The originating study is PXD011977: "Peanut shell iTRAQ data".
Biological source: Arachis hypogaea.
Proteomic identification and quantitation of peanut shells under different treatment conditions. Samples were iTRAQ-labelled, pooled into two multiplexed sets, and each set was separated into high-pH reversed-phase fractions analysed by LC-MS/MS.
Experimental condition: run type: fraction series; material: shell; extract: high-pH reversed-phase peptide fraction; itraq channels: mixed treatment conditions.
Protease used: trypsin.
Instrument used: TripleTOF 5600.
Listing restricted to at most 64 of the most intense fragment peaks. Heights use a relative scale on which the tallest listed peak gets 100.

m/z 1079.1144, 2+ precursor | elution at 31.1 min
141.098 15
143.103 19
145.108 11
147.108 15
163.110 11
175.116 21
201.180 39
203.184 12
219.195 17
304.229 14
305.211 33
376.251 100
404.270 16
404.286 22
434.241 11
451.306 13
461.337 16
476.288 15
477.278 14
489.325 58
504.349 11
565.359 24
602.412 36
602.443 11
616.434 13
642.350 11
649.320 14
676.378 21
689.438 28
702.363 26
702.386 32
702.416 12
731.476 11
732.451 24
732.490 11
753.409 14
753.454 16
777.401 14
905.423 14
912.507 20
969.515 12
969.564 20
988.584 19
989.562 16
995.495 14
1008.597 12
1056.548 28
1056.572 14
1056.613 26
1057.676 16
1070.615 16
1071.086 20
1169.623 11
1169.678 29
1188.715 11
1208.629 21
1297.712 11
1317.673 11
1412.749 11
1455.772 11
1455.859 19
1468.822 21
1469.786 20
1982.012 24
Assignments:
  175.116 y1 +R
  476.288 y4 +SLT
  702.386 y6 +PE
  912.507 y8 +PI
  1056.572 y10 +SG
  1297.712 y12 +QI
  376.251 b1 +(itraq8)-A
  489.325 b2 +L
  602.412 b3 +L
  689.438 b4 +S
  988.584 b7 +GNQ
  1455.859 b12
  461.337 a2
  1070.615 prec-NH3²⁺
  305.211 cleaved tag
Candidate: (itraq8)-ALLSGNQISGPIPESLTR (high)
Calculated monoisotopic mass: 2156.2108 Da; Precursor error: +1.6 ppm; Share of listed intensity explained: 35%; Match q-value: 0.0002; Measured neutral mass: 2156.214 Da; Order not fixed by the main ion series: G5-N6, S9-G10, P11-I12, P13-E14, S15-T17